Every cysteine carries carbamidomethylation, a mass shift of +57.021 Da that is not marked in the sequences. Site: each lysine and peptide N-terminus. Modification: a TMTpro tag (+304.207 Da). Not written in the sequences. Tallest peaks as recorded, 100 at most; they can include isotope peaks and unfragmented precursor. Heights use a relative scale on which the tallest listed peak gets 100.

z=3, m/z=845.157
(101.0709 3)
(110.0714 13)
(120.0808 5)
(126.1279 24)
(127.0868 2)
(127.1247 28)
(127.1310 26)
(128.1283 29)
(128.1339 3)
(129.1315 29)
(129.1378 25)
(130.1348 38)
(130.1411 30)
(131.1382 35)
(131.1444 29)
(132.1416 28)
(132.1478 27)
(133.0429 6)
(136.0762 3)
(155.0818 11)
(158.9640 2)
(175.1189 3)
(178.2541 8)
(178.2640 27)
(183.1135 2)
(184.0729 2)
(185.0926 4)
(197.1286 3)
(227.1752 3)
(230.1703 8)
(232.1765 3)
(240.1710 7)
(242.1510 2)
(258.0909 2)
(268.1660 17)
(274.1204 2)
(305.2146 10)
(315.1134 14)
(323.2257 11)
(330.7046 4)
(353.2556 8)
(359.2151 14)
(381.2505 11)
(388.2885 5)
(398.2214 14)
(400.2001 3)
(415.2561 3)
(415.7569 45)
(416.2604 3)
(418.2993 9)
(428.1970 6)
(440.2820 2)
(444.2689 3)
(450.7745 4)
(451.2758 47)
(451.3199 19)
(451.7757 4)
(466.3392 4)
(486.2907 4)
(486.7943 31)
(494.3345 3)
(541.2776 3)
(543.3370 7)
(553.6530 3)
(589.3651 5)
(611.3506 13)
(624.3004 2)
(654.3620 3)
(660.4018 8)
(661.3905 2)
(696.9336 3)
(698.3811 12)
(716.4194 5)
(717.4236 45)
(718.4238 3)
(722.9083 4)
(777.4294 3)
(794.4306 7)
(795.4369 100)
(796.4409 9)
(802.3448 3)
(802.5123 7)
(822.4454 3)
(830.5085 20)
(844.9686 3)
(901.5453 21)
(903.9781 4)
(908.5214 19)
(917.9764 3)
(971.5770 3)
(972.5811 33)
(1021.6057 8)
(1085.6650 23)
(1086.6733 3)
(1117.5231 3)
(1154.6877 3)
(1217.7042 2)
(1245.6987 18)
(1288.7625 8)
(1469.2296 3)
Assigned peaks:
451.32: y(1)
611.35: y(2)
698.38: y(3)
795.44: y(4)
398.22: y(4)^2
908.52: y(5)
1021.61: y(6)
1288.76: y(9)
418.30: b(1)
589.37: b(3)
660.40: b(4)
717.42: b(5)
830.51: b(6)
901.55: b(7)
972.58: b(8)
1085.67: b(9)
1245.70: b(10)
777.43: y(4)-18
802.51: a(6)
1217.70: a(10)
127.09: PG-28 internal
155.08: PG internal
185.09: PS internal
227.18: LL internal
242.15: AGI internal
258.09: CP internal
268.17: PGL internal
274.12: LC internal
315.11: CPG internal
381.25: PGLL internal
428.20: LCPG internal
494.33: PGLLL internal
133.04: imm(C(cam))
305.21: cleaved tag
126.13: reporter ion
127.12: reporter ion
127.13: reporter ion
128.13: reporter ion
128.13: reporter ion
129.13: reporter ion
129.14: reporter ion
130.13: reporter ion
130.14: reporter ion
131.14: reporter ion
131.14: reporter ion
132.14: reporter ion
132.15: reporter ion
718.42: b(5) M+1
796.44: y(4) M+1
1086.67: b(9) M+1
Rank 1: LGNAGIAALCPGLLLPSCK
Conf.: firm, 99%
Lower-ranked matches: n/a
Formula: C100[13C]14H195N25[15N]4O30S2 | Calculated monoisotopic mass: 2532.4417 Da | From protein: Ribonuclease inhibitor (Rnh1, Q91VI7) | Location: 234-252 | Protein's organism: Mus musculus

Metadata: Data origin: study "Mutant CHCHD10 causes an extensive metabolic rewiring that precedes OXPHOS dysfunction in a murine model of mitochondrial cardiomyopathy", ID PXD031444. The origin of the sample is Mus musculus. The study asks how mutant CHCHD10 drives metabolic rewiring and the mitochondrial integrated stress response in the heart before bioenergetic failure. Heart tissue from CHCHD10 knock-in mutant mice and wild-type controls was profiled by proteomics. The sample: material: heart. Peptides were generated by digestion with trypsin. For these measurements the instrument was Orbitrap Fusion Lumos and fragmentation was done by HCD.